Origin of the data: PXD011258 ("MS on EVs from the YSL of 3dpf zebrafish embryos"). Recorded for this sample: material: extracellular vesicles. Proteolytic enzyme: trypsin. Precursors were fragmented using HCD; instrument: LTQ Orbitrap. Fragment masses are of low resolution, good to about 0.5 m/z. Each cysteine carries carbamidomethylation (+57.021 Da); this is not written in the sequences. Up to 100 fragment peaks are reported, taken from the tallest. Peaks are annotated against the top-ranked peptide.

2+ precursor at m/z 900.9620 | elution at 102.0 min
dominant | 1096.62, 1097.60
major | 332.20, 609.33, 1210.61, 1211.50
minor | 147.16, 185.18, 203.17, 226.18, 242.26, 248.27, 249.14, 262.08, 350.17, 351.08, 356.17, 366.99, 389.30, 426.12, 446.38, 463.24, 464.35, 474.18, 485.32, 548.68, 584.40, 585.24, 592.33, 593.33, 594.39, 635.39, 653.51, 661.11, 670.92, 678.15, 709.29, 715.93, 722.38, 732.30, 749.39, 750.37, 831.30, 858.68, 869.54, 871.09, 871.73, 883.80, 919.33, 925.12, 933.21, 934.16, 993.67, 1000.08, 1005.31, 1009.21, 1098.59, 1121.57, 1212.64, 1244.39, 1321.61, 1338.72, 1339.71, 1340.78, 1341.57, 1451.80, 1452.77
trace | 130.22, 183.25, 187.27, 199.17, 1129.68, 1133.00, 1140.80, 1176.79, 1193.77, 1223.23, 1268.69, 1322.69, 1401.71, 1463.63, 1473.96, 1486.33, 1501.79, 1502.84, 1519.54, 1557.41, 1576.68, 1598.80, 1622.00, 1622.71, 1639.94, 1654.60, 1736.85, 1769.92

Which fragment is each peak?
1096.62 [y9]; 332.20 [b3-H2O]; 1210.61 [y10]; 609.33 [y5]; 1321.61 [y11-NH3 or b11-H2O]; 350.17 [b3]; 592.33 [y5-NH3]; 1339.71 [b11]; 463.24 [b4]; 248.27 [y2]; 1338.72 [y11]; 185.18 [b2-H2O]; 203.17 [b2]; 1451.80 [y12]; 147.16 [y1]; 1452.77 [y12 13C]; 1598.80 [y13]

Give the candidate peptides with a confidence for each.
TTFLQNPQYVFDVTK, probability 99%

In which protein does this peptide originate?
Calpain-5a (capn5a, A0JMG3), residues 382 to 396.